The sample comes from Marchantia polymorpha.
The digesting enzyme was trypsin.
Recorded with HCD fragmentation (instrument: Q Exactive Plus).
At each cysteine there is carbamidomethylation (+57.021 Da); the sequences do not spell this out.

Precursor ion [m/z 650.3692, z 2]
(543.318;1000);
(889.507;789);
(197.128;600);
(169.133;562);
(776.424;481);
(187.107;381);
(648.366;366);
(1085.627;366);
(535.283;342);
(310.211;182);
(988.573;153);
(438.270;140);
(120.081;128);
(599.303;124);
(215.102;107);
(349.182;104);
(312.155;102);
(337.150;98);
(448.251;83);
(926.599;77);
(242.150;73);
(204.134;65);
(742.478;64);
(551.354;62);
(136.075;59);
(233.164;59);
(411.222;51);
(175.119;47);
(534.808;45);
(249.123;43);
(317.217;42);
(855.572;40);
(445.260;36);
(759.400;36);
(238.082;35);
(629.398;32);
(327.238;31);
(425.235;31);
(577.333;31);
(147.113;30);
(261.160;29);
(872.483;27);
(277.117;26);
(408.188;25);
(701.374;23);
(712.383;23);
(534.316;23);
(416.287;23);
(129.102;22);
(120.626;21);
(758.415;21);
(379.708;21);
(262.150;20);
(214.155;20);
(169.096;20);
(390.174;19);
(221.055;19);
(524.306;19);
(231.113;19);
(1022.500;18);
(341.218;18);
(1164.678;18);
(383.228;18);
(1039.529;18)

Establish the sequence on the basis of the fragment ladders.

Given a precursor m/z of 650.3692 and a charge of 2+, the neutral mass equals 1298.724 Da.

y series, reading in from the C-terminus, initial value water plus a proton (19.018):
y1 175.119: +156.101 = R
y2 262.150: +87.031 = S
y3 349.182: +87.032 = S
y4 448.251: +99.069 = V
y5 535.283: +87.032 = S
y6 648.366: +113.083 = L/I
y7 776.424: +128.058 = Q
y8 889.507: +113.083 = L/I
y9 988.573: +99.066 = V
y10 1085.627: +97.054 = P
Gap between the last y ion and the whole peptide (MH+): 214.10 = a gap (could be D + V, in either order)

Series: b; read from: N-terminus; start: a proton (1.007):
b2 215.102: +214.095 = a gap (could be D + V, in either order)
b3 312.155: +97.053 = P
b4 411.222: +99.067 = V
b5 524.306: +113.084 = L/I

From these steps alone: <214.095>PVLQLSVSSR. Mass does not tell L from I, so L stands for either.

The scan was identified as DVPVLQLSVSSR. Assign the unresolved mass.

The gap of 214.095 is DV, calculated 214.095.
The whole peptide comes to 1298.719 Da, against 1298.724 measured.

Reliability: almost certain, 99%
Fragment annotation:
* 175.119 = y1
* 262.150 = y2
* 349.182 = y3
* 448.251 = y4
* 535.283 = y5
* 648.366 = y6
* 776.424 = y7
* 889.507 = y8
* 445.260 = y8++
* 988.573 = y9
* 1085.627 = y10
* 543.318 = y10++
* 215.102 = b2
* 312.155 = b3
* 411.222 = b4
* 524.306 = b5
* 758.415 = y7-H2O
* 759.400 = y7-NH3
* 379.708 = y7-H2O++
* 872.483 = y8-NH3
* 534.316 = y10-H2O++
* 534.808 = y10-NH3++
* 187.107 = a2
* 383.228 = a4
* 169.133 = int VP-CO
* 197.128 = int VP
* 214.155 = int LQ-CO
* 242.150 = int LQ
* 310.211 = int PVL
* 341.218 = int VLQ
* 438.270 = int PVLQ
* 551.354 = int PVLQL